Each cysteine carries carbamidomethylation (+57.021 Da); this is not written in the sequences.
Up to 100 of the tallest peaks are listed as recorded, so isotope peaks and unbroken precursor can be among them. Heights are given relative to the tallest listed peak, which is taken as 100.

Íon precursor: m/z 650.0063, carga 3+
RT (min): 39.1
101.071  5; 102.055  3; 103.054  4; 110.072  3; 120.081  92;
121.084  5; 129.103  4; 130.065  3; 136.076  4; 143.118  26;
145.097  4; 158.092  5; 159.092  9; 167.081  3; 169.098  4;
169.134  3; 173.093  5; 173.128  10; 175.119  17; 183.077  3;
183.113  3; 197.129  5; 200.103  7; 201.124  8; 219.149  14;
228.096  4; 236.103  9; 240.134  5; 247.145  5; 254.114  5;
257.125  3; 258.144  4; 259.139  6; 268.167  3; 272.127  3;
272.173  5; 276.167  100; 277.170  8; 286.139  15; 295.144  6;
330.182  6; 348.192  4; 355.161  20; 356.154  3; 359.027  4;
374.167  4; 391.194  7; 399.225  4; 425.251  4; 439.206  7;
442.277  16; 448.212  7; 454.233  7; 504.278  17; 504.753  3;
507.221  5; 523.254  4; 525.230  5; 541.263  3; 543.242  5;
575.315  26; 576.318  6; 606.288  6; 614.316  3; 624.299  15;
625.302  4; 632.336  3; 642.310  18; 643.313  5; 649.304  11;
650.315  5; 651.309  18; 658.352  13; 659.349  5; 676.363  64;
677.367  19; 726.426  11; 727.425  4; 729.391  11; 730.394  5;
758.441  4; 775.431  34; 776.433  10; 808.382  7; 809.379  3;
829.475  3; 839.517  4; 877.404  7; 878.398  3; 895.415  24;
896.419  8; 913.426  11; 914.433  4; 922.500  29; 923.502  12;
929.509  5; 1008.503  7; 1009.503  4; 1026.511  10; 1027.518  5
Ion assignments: 175.119: y1, 276.167: y2, 391.194: y3, 504.278: y4, 575.315: y5, 676.363: y6, 775.431: y7, 922.500: y8, 197.129: b2, 268.167: b3, 454.233: b5, 541.263: b6, 642.310: b7, 913.426: b10, 1026.511: b11, 158.092: y1-17, 259.139: y2-17, 374.167: y3-17, 658.352: y6-18, 523.254: b6-18, 624.299: b7-18, 808.382: b9-18, 895.415: b10-18, 1008.503: b11-18, 169.134: a2, 614.316: a7, 145.097: internal-TA-28, 169.098: internal-PA, 173.093: internal-TA, 173.128: internal-SI-28, 183.113: internal-SI-18, 201.124: internal-SI, 219.149: internal-FV-28, 240.134: internal-PAA, 247.145: internal-FV, 254.114: internal-PSS-18, 272.127: internal-PSS, 286.139: internal-STP, 330.182: internal-SIF-18, 348.192: internal-SIF, 355.161: internal-PAAD, 543.242: internal-PAADST, 120.081: Imm-F, 121.084: Imm-F+i, 277.170: y2+i, 576.318: y5+i, 625.302: b7-18+i, 643.313: b7+i, 659.349: y6-18+i, 677.367: y6+i, 776.433: y7+i, 809.379: b9-18+i, 896.419: b10-18+i, 914.433: b10+i, 923.502: y8+i, 1009.503: b11-18+i, 1027.518: b11+i
Likeliest peptide: VPAADSTPSSIFVTAIDTR
Match confidence: 0.99
Next best: none close
Matched intensity: 74%
Order not shown by the fragments: V1-P2, A4-D5, P8-S10

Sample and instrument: Origin (species): Methylomonas sp. Experimental condition: strain: DH-1; material: cells; medium: nitrate mineral salts medium with 20% methane. Protease: trypsin. MS/MS on Q Exactive Plus, fragmentation by HCD.